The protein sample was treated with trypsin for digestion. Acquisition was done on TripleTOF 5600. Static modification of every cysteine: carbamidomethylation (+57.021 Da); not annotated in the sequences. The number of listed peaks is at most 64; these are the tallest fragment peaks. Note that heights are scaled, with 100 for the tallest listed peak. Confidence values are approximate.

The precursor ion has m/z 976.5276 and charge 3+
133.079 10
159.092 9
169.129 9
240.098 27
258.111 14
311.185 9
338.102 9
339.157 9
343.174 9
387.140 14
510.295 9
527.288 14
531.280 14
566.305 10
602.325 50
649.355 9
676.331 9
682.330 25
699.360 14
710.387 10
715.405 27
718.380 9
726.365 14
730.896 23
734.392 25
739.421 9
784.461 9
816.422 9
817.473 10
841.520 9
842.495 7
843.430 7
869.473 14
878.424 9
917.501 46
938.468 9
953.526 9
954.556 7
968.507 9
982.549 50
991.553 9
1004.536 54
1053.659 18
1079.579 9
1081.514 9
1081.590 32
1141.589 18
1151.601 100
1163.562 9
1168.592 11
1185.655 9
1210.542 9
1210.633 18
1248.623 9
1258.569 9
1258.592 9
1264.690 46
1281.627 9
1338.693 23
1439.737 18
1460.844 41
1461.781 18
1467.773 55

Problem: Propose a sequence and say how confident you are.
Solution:
  WLRDQIGIVEQEPVLFSTTIAENIR, probability 0.99

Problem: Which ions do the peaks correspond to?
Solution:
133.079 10 none
159.092 9 Imm-W
169.129 9 none
240.098 27 int(EQ-H2O)
258.111 14 int(EQ)
311.185 9 none
338.102 9 none
339.157 9 none
343.174 9 none
387.140 14 none
510.295 9 none
527.288 14 none
531.280 14 y4
566.305 10 none
602.325 50 y5
649.355 9 none
676.331 9 none
682.330 25 b5-NH3
699.360 14 b5
710.387 10 none
715.405 27 y6
718.380 9 none
726.365 14 none
730.896 23 y13++
734.392 25 b12++
739.421 9 none
784.461 9 none
816.422 9 none
817.473 10 none
841.520 9 none
842.495 7 none
843.430 7 none
869.473 14 b7
878.424 9 none
917.501 46 y8
938.468 9 none
953.526 9 b16-H2O++
954.556 7 a8
968.507 9 none
982.549 50 b8
991.553 9 none
1004.536 54 y9
1053.659 18 none
1079.579 9 none
1081.514 9 none
1081.590 32 none
1141.589 18 none
1151.601 100 y10
1163.562 9 none
1168.592 11 none
1185.655 9 none
1210.542 9 none
1210.633 18 none
1248.623 9 none
1258.569 9 none
1258.592 9 none
1264.690 46 y11
1281.627 9 none
1338.693 23 b11
1439.737 18 none
1460.844 41 none
1461.781 18 none
1467.773 55 b12

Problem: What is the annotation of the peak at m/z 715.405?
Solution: m/z 715.405: y6, the last 6 residues (IAENIR), charge 1+.